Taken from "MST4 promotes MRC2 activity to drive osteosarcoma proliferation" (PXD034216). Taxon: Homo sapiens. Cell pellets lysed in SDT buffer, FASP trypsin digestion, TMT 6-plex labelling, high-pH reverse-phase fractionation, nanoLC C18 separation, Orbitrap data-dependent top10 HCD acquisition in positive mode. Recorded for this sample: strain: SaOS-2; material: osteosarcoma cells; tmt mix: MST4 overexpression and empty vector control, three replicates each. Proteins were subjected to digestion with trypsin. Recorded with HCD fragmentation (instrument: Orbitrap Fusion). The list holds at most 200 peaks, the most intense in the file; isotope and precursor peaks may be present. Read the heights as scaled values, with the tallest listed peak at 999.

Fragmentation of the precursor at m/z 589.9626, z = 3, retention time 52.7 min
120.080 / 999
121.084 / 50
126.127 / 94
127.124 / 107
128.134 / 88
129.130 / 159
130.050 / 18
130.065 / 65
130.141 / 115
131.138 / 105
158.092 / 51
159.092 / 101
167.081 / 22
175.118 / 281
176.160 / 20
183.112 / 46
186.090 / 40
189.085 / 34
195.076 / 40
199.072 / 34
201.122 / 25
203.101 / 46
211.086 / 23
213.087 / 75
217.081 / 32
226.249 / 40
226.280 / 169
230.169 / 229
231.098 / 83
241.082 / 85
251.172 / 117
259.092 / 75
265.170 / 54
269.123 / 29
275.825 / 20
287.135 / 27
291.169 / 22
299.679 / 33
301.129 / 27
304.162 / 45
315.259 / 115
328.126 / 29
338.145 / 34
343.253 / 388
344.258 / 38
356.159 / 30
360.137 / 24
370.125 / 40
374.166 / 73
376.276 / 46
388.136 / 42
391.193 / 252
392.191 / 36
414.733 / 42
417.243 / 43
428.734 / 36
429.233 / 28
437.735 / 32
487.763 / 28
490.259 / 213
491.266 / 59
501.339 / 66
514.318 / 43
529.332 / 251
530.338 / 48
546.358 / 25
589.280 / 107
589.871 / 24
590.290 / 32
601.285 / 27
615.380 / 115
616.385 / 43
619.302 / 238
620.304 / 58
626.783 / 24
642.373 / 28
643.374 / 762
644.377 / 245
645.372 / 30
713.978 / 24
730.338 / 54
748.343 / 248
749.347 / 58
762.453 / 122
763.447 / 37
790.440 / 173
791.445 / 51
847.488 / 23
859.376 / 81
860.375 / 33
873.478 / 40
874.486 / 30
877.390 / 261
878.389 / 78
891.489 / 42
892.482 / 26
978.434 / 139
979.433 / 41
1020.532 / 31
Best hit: (tmt)-LWNFTEEEVSER (0.99)
PTMs: a TMT 6/10/11-plex tag on the N-terminus
Backbone bonds with an ion: 11 of 11
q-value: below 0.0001
From protein: Protein odr-4 homolog (ODR4, Q5SWX8)
Position in protein: 124-135
Organism: Homo sapiens
Neutral mass: 1766.866 Da
Order not shown by the fragments: none
Fragment annotation: 120.080 [imm. F]; 643.374 [b_3+]; 343.253 [b_1+]; 175.118 [y_1+]; 877.390 [y_7+]; 391.193 [y_3+]; 529.332 [b_2+]; 748.343 [y_6+]; 644.377 [b_3+ 13C]; 619.302 [y_5+]; 230.169 [intact tag]; 490.259 [y_4+]; 790.440 [b_4+]; 129.130 [reporter ion]; 978.434 [y_8+]; 315.259 [a_1+]; 615.380 [a_3+]; 130.141 [reporter ion]; 127.124 [reporter ion]; 131.138 [reporter ion]; 159.092 [imm. W]; 126.127 [reporter ion]; 128.134 [reporter ion]; 241.082 [int. EE-H2O]; 231.098 [int. TE]; 859.376 [y_7-H2O+]; 878.389 [y_7+ 13C]; 259.092 [int. EE]; 213.087 [int. TE-H2O]; 374.166 [y_3-NH3+]; 501.339 [a_2+]; 491.266 [y_4+ 13C]; 749.347 [y_6+ 13C]; 620.304 [y_5+ 13C]; 730.338 [y_6-H2O+]; 791.445 [b_4+ 13C]; 158.092 [y_1-NH3+]; 121.084 [imm. F 13C]; 530.338 [b_2+ 13C]; 203.101 [int. TE-CO]; 304.162 [y_2+]; 616.385 [a_3+ 13C]; 388.136 [int. EEE]; 891.489 [b_5+]; 979.433 [y_8+ 13C]; 370.125 [int. EEE-H2O]; 873.478 [b_5-H2O+]; 344.258 [b_1+ 13C]; 199.072 [int. SE-H2O]; 189.085 [int. SE-CO]; 860.375 [y_7-H2O+ 13C]; 217.081 [int. SE]; 1020.532 [b_6+]; 874.486 [b_5-H2O+ 13C]; 301.129 [int. WN]; 287.135 [y_2-NH3+]; 360.137 [int. TEE]